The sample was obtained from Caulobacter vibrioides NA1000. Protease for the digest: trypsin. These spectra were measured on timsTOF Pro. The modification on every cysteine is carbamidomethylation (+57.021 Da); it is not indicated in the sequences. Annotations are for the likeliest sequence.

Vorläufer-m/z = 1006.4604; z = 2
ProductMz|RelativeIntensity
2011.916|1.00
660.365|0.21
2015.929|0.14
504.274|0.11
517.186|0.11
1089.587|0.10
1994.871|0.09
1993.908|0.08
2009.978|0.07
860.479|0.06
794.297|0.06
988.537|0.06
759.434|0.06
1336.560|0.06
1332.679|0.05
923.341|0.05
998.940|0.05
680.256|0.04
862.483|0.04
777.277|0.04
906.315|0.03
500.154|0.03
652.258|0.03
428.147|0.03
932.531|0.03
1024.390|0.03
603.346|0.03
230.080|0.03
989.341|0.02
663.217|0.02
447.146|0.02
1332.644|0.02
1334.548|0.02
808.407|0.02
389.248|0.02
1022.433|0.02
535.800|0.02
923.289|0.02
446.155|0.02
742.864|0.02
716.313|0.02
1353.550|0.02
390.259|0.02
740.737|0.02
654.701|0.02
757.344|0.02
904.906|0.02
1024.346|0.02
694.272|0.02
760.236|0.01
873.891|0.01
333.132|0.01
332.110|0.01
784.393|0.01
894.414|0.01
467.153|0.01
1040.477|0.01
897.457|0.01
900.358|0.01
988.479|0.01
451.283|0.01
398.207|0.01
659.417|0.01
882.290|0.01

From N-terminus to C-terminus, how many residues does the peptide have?
19 amino acid residues.

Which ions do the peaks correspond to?
389.25 = y3+ +LTR, 504.27 = y4+ +D, 603.35 = y5+ +V, 660.37 = y6+ +G, 759.43 = y7+ +V, 860.48 = y8+ +T, 988.54 = y10+ +GA, 1089.59 = y11+ +T, 1332.68 = y13+ +NE, 230.08 = b2+ +ND, 446.16 = b4+ +TD, 517.19 = b5+ +A, 680.26 = b6+ +Y, 794.30 = b7+ +N, 923.34 = b8+ +E, 1024.39 = b9+ +T, 428.15 = b4-H2O+, 500.15 = b5-NH3+, 663.22 = b6-NH3+, 777.28 = b7-NH3+, 906.32 = b8-NH3+, 1334.55 = b13-H2O+, 652.26 = a6+, 2011.92 = prec+, 332.11 = int DTD

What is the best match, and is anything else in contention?
1) NDTDAYNETGATVGVDLTR 0.99

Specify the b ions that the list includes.
b2, b4, b5, b6, b7, b8 and b9.